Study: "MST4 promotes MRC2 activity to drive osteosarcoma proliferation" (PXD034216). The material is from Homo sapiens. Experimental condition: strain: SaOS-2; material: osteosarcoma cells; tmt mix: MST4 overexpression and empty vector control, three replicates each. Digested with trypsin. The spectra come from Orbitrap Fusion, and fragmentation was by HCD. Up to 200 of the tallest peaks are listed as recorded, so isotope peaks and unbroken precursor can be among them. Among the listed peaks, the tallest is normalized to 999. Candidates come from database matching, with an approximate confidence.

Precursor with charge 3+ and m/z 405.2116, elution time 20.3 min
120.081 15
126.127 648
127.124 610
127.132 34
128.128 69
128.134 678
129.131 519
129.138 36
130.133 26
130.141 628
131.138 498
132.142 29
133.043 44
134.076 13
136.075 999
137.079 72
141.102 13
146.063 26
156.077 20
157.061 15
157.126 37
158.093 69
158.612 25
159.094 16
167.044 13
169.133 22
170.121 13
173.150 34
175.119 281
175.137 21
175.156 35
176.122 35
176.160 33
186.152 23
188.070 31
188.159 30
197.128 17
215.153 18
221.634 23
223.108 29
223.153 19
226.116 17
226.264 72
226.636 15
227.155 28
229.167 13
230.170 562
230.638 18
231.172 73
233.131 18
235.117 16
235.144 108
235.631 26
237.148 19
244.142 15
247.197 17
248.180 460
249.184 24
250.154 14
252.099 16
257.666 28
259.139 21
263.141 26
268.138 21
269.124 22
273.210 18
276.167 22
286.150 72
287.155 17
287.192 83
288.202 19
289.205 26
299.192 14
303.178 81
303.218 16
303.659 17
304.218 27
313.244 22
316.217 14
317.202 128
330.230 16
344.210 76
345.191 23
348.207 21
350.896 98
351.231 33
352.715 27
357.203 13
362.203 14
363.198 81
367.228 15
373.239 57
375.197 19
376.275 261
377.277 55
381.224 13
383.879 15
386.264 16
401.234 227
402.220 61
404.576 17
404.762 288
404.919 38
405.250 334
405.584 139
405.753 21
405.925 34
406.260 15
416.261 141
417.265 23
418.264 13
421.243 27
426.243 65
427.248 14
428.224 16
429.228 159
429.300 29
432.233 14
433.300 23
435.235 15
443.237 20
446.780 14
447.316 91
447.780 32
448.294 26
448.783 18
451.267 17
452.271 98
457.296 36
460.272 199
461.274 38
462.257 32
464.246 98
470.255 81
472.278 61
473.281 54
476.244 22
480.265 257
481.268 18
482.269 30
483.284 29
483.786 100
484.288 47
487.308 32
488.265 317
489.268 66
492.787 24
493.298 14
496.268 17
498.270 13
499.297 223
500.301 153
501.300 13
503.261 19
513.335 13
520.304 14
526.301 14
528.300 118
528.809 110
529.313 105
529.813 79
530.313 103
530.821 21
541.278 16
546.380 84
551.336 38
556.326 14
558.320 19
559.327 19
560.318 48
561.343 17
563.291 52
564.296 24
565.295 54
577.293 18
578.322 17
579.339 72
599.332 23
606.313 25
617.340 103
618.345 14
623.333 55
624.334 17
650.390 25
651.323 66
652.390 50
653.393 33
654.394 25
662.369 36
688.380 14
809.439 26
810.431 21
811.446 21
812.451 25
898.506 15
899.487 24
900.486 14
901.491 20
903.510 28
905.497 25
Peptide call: (+229.16)-GNSYM(+15.99)IQR [0.99]
Modifications: a TMT 6/10/11-plex tag on the N-terminus and oxidation on M5
Monoisotopic mass: 1212.6124 Da
Precursor mass error: +0.5 ppm
Matched intensity: 54%
Bonds covered: 7 of 7
Source protein: Integrin alpha-3 (ITGA3, P26006)
Location: 222-229
Taxon: Homo sapiens
Labelled peaks: 126.13 = reporter, 127.12 = reporter, 127.13 = reporter, 128.13 = reporter, 128.13 = reporter, 129.13 = reporter, 129.14 = reporter, 130.13 = reporter, 130.14 = reporter, 131.14 = reporter, 132.14 = reporter M+1, 136.08 = imm(Y), 137.08 = imm(Y) M+1, 158.09 = y1-NH3, 159.09 = y1-NH3 M+1, 175.12 = y1, 176.12 = y1 M+1, 230.17 = intact tag, 231.17 = intact tag M+1, 286.15 = y2-NH3, 287.16 = y2-NH3 M+1, 287.19 = b1, 303.18 = y2, 373.24 = a2, 383.88 = precursor-CH4SO^3, 401.23 = b2, 416.26 = y3, 417.27 = y3 M+1, 418.26 = y3 M+2, 460.27 = a3, 461.27 = a3 M+1, 470.26 = b3-H2O, 488.27 = b3, 489.27 = b3 M+1, 499.30 = y4-CH4SO, 500.30 = y4-CH4SO M+1, 501.30 = y4-CH4SO M+2, 563.29 = y4, 564.30 = y4 M+1, 623.33 = a4, 624.33 = a4 M+1, 651.32 = b4